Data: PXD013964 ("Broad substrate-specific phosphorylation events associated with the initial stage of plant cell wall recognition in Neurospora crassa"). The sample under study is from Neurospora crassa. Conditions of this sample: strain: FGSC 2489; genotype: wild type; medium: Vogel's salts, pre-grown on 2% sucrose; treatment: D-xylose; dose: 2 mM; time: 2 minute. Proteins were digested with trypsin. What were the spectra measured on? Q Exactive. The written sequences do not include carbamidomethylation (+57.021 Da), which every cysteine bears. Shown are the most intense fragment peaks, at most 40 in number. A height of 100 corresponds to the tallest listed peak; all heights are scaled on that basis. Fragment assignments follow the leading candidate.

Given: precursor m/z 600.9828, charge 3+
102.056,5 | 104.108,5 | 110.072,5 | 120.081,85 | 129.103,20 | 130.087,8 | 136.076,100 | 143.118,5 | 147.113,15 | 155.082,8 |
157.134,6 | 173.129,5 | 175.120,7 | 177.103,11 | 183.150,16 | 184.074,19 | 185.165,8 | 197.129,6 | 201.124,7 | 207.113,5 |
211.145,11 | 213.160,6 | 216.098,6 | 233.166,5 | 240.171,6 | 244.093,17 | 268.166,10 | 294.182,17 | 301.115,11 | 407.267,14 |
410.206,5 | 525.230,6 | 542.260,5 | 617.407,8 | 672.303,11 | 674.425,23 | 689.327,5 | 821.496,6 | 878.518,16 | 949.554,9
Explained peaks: 147.113: y1, 294.182: y2, 407.267: y3, 617.407: y5, 674.425: y6, 821.496: y7, 878.518: y8, 949.554: y9, 244.093: b2, 301.115: b3, 542.260: b6, 689.327: b7, 129.103: y1-H2O, 130.087: y1-NH3, 525.230: b6-NH3, 672.303: b7-NH3, 216.098: a2, 155.082: internal GP, 183.150: internal PI-CO, 211.145: internal PI, 268.166: internal GPI, 102.056: imm(E), 120.081: imm(F), 136.076: imm(Y)
Putative peptide: NEGIGAFYAGFGPILFK
Chance of being right: 99%
Modifications: none
Error: +1.1 ppm
Share of listed intensity explained: 80%
Source protein: Mitochondrial phosphate carrier protein (NCU05390, Q1K8S4)
Residues: 175-191
Residues whose order the peaks leave open: N1-E2, I4-A6, P13-I14